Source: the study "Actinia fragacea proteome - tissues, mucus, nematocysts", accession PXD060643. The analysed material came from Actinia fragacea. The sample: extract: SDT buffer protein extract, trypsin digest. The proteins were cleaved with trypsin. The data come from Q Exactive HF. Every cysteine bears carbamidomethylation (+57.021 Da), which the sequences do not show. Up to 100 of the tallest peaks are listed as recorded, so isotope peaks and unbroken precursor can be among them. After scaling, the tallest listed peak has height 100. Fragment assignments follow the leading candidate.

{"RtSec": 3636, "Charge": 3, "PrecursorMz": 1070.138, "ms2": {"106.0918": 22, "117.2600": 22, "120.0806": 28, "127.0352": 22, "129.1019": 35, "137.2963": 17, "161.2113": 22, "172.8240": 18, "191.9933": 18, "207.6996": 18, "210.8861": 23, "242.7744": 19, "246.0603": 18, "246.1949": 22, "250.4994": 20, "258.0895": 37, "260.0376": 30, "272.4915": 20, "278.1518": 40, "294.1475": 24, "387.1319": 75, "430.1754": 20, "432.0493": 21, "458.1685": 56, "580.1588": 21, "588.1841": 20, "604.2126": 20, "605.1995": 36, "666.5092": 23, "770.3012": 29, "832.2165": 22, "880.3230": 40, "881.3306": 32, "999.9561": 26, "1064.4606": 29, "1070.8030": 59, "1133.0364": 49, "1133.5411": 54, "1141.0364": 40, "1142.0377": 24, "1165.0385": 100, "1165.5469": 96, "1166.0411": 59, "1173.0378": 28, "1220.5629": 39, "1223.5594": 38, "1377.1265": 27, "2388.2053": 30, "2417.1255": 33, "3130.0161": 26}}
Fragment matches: y2 +MK (278.1518); y10 (1223.5594); y21++ (1165.0385); b2 +CP (258.0895); b3 +E (387.1319); b4 +A (458.1685); b5 +M(+15.99) (605.1995); b7 +FQ (880.3230); y1-H2O (129.1019); y21-CH4SO++ (1133.0364); y22-NH3++ (1220.5629); a4 (430.1754); parent-NH3+++ (1064.4606); imm F (120.0806); b7 isotope (881.3306); y21-CH4SO++ isotope (1133.5411); y21++ isotope (1165.5469); y21++ 2nd isotope (1166.0411)
Rank 1: CPEAM(+15.99)FQPSFLGM(+15.99)ESAGIHETTYNSIMK 90%
Molecular formula: C138H210N34O46S4
Intensity explained: 52%
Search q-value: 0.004
Precursor neutral mass: 3207.392 Da
Order not fixed by the main ion series: C1-P2, F6-Q7, P8-I18, H19-I26, M27-K28